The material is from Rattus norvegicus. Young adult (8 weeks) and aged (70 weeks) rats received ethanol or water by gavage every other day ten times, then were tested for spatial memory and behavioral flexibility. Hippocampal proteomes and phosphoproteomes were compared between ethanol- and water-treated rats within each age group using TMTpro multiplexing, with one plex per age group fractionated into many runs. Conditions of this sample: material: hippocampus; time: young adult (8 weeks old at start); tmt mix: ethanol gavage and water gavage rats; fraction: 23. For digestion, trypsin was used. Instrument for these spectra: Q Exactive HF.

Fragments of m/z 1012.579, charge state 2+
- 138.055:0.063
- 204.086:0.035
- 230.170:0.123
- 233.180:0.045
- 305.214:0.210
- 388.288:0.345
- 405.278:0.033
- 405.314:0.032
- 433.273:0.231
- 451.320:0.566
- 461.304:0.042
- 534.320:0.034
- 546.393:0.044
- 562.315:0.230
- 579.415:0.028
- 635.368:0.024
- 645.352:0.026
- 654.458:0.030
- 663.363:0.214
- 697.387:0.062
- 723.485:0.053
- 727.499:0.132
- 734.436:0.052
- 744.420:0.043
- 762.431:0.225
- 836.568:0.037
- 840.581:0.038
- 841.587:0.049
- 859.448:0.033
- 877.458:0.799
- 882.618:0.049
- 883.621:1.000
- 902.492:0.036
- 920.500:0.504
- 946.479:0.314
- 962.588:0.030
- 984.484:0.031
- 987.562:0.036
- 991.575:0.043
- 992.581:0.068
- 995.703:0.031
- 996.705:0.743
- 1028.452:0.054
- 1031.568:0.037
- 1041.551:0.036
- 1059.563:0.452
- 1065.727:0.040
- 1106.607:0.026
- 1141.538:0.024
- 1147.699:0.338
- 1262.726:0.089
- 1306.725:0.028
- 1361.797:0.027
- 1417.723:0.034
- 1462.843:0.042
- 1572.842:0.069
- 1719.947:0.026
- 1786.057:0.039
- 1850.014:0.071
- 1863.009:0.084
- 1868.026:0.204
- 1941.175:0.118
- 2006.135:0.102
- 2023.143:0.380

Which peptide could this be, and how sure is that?
[TMTpro]-QETVDC[Trioxidation]LK[TMTpro]K[TMTpro]
Confidence: strong

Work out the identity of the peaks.
cleaved tag at 305.214; a1+ at 405.278; b1+ at 433.273; y1+ at 451.320; a2+ at 534.320; LK[TMTpro] internal at 546.393; b2+ at 562.315; a3+ at 635.368; b3-H2O+ at 645.352; b3+ at 663.363; C[Trioxidation]LK[TMTpro] internal at 697.387; a4+ at 734.436; b4-H2O+ at 744.420; b4+ at 762.431; b5-H2O+ at 859.448; b5+ at 877.458; y2+ at 883.621; y3+ at 996.705; b6+ at 1028.452; b7+ at 1141.538; y4+ at 1147.699; y5+ at 1262.726; y6+ at 1361.797; y7+ at 1462.843

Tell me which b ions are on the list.
b1, b2, b3, b4, b5, b6 and b7.

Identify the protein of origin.
Calcium/calmodulin-dependent protein kinase type II subunit alpha (Camk2a, P11275), residues 284 to 292; the same sequence is also encoded elsewhere (other genes: 1).

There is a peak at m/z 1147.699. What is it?
The signal at m/z 1147.699 is annotated y4+: the last 4 residues (CLKK), charge 1+.

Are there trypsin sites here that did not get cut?
The missed-cleavage count is 1, with no cut after K8.